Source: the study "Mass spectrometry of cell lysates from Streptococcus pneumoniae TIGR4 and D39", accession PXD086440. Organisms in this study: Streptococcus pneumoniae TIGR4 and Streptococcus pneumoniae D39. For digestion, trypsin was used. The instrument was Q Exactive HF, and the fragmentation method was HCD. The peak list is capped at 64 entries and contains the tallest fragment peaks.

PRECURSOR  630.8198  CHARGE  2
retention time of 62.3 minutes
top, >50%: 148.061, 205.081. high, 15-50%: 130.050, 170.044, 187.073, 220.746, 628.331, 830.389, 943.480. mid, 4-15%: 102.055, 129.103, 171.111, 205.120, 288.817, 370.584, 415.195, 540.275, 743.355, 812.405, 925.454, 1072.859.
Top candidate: KEEQLDSLIGE, secure
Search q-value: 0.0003
Interpreted peaks: 205.081 [y2] | 148.061 [y1] | 187.073 [y2-18] | 943.480 [b8] | 830.389 [b7] | 130.050 [y1-18] | 628.331 [b5] | 743.355 [b6] | 171.111 [int IG] | 925.454 [b8-18] | 102.055 [immonium E]